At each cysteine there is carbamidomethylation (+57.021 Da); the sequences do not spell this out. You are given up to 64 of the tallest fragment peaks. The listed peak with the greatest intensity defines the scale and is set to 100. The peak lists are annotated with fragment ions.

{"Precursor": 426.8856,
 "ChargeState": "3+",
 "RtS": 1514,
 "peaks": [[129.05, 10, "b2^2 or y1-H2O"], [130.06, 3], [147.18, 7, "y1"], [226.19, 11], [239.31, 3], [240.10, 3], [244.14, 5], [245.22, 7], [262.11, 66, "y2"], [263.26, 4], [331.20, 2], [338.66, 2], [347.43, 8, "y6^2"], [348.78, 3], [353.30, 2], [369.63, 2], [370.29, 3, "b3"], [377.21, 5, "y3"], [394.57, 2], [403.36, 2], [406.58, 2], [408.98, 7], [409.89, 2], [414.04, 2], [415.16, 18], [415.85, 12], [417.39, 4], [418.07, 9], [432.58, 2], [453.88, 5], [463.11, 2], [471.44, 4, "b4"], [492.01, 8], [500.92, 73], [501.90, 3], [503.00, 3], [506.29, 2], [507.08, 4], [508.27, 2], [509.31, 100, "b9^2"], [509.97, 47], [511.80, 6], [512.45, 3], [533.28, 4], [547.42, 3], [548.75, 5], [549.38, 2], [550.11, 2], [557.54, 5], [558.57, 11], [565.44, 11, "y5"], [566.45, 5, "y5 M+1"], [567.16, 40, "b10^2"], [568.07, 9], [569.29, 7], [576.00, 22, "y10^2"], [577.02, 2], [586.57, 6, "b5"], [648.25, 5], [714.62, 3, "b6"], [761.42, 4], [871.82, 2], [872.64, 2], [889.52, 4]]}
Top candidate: KQLTDKGMDDK
Confidence: 0.99
Modified residues: none | Formula: C52H91N15O20S | Bond coverage: 8 of 10 | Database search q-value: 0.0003 | Source protein: Glucose-6-phosphate isomerase (pgi, B5ZNS9) | Neutral mass: 1277.635 Da

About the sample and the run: Conditions of this sample: material: root nodule bacteroids. Peptides were generated by digestion with trypsin. Mass spectrometer: LTQ Orbitrap. Fragmentation method: CID. Low-resolution MS/MS; allow 0.5 m/z on fragment masses.